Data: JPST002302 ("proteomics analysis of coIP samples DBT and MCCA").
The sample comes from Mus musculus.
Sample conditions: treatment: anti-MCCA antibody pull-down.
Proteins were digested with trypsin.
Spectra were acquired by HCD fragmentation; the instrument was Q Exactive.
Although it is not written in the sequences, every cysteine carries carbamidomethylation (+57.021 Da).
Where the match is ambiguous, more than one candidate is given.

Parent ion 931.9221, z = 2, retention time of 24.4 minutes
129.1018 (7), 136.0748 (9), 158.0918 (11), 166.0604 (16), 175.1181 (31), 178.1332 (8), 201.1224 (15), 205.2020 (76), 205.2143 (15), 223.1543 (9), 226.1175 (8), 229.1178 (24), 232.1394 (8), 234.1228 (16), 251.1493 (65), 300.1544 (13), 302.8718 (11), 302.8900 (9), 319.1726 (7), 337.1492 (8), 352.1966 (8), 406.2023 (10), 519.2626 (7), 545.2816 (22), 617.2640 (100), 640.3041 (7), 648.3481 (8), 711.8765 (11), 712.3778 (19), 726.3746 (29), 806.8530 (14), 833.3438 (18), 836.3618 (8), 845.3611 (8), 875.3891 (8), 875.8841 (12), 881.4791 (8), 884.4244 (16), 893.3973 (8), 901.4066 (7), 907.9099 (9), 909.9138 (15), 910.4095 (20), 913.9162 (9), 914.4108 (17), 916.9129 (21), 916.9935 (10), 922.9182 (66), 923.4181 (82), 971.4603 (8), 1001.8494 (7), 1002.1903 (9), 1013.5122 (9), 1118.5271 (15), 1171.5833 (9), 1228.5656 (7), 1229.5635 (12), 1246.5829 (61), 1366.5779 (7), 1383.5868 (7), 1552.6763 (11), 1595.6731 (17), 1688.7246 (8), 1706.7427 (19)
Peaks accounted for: 175.1181 (y1 +R) | 232.1394 (y2 +G) | 319.1726 (y3 +S) | 406.2023 (y4 +S) | 640.3041 (y6 +SF) | 884.4244 (y8 +PF) | 971.4603 (y9 +S) | 1118.5271 (y10 +F) | 1246.5829 (y11 +Q) | 1383.5868 (y12 +D[+21.9819]) | 806.8530 (y14^2 +TQ) | 875.3891 (y15^2 +H) | 251.1493 (b2 +LH) | 352.1966 (b3 +T) | 617.2640 (b5 +QD[+21.9819]) | 1688.7246 (b15) | 158.0918 (y1-NH3) | 1228.5656 (y11-H2O) | 1229.5635 (y11-NH3) | 1366.5779 (y12-NH3) | 1595.6731 (y14-NH3) | 836.3618 (b15-NH3^2) | 223.1543 (a2) | 922.9182 (precursor-H2O^2) | 923.4181 (precursor-NH3^2) | 875.8841 (y15^2 M+1)
Suggested sequence: LHTQDQFSPFSFSSGR with a sodium ion in place of a proton (+21.982 Da) (unlocalised) (confidence 90%)
Protein match: Methylcrotonoyl-CoA carboxylase subunit alpha, mitochondrial (Mccc1, Q99MR8); Position in protein: 524-539; Species: Mus musculus